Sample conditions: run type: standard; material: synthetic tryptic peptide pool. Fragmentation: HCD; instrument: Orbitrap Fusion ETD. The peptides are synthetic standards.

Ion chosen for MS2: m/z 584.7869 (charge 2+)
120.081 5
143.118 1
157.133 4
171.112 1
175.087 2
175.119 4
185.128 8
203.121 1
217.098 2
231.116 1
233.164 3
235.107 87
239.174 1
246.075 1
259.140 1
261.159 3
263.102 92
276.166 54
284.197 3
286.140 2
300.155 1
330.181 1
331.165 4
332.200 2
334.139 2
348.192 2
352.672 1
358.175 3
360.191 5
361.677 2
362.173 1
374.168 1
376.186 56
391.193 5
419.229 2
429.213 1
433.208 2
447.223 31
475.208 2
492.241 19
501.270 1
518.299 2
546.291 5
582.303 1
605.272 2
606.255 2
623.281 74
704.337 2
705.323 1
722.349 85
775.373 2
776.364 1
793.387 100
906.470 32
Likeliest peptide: DFLAVMTDTR
Assignment confidence: very strong, 99%
Modifications: none | Calculated monoisotopic mass: 1167.5594 Da | Precursor error: -0.1 ppm | Bonds covered: 8 of 9 | Observed mass: 1167.559 Da
Fragment assignments:
ion	m/z
y7+	793.387
b2+	263.102
a2+	235.107
y6+	722.349
y5+	623.281
b3+	376.186
y2+	276.166
y8+	906.470
b4+	447.223
y4+	492.241
int(LA)	185.128
y3+	391.193
imm F	120.081
b5+	546.291
int(LA-CO)	157.133
y1+	175.119
int(LAV)	284.197
b3-H2O+	358.175
int(FL)	261.159
int(FL-CO)	233.164
y7-H2O+	775.373
a5+	518.299
y5-H2O+	605.272
y6-H2O+	704.337
a3+	348.192
y6++	361.677
y5-NH3+	606.255
int(FLA)	332.200
a4+	419.229
y2-NH3+	259.140
int(AV-CO)	143.118
int(AV)	171.112
y3-NH3+	374.168
int(VM)	231.116
y6-H2O++	352.672
y7-NH3+	776.364
y6-NH3+	705.323
b4-H2O+	429.213
int(VM-CO)	203.121
y6++ 13C	362.173